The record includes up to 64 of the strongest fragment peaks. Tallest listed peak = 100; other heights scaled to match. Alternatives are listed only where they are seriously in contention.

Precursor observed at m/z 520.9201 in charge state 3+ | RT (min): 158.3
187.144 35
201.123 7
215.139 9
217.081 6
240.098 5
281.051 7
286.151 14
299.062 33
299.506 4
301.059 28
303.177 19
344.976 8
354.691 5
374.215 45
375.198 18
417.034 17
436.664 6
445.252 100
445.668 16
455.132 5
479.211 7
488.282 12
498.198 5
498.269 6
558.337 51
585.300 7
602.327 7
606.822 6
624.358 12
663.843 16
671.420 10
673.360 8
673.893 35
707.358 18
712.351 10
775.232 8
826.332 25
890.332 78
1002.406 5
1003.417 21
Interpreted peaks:
y3 +AGR	303.177
y4 +A	374.215
y5 +A	445.252
y6 +L	558.337
y7 +I	671.420
y12++	606.822
y14++ +GG	663.843
y15++ +S	707.358
b9	890.332
b10 +I	1003.417
y3-NH3	286.151
b9-CH4SO	826.332
Ranking:
1. M[+15.9949]SGGGVFTDILAAAGR plus a sodium ion in place of a proton (+21.982 Da), site not determined, 0.90
Neutral mass: 1559.738 Da

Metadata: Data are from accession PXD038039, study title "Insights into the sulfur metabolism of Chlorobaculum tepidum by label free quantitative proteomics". Taxonomy: Chlorobaculum tepidum TLS. The sample: material: whole cell lysate; time: 40 hours post incubation. Digested with trypsin. Fragmentation method: HCD.